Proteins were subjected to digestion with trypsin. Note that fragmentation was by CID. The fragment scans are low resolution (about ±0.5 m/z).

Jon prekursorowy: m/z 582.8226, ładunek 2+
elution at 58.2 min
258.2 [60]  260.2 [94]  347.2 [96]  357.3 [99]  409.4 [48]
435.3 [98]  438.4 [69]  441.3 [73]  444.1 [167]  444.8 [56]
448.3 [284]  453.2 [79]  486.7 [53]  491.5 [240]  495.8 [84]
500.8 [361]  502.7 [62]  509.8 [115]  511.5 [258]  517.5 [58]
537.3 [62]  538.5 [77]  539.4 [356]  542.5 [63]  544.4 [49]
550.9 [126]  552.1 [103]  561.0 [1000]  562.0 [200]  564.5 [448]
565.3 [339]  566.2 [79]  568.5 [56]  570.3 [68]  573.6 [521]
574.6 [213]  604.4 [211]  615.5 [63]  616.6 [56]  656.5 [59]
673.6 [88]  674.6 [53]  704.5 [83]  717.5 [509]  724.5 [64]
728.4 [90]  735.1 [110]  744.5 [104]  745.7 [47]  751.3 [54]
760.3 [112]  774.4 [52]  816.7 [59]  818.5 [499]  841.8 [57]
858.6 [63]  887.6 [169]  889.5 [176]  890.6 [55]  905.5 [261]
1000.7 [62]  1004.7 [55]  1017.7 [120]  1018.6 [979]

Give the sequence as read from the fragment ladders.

The precursor ion (m/z 582.8226, charge 2+) has a neutral mass of 1163.631 Da.

Starting from water plus a proton (19.018), the y series reads from the C-terminus:
y2 260.2: +241.2 = a gap consistent with K/Q + L/I
y3 347.2: +87.0 = S
y4 448.3: +101.1 = T
y6 724.5: +276.2 = a gap consistent with E + F, or E + M(+15.99), or L/I + Y
MH+ exceeds the last y ion by 440.1, corresponding to a gap of unknown composition

b ions read from the N-terminal end; the starting point is a proton (1.007):
b 441.3: +440.3 = a gap of unknown composition
b 604.4: +163.1 = Y
b 717.5: +113.1 = L/I
b 818.5: +101.0 = T
b 905.5: +87.0 = S
b 1018.6: +113.1 = L/I
Between the last b ion and the whole peptide (MH+ - H2O): 128.0 = K/Q

Putting the steps together: {440.3}YLTSL(K/Q). This is not a full sequence. Mass does not tell L from I, so L stands for either.

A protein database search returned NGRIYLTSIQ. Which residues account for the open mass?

440.3 = NGRI (calculated 440.250)
Whole peptide: calculated 1163.630 Da, measured 1163.631.

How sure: 99%
Explained peaks:
- 260.2: y2
- 347.2: y3
- 441.3: b4
- 448.3: y4
- 509.8: b9++
- 544.4: y5-NH3
- 573.6: precursor-H2O++
- 604.4: b5
- 717.5: b6
- 724.5: y6
- 818.5: b7
- 887.6: b8-H2O
- 905.5: b8
- 1000.7: b9-H2O
- 1018.6: b9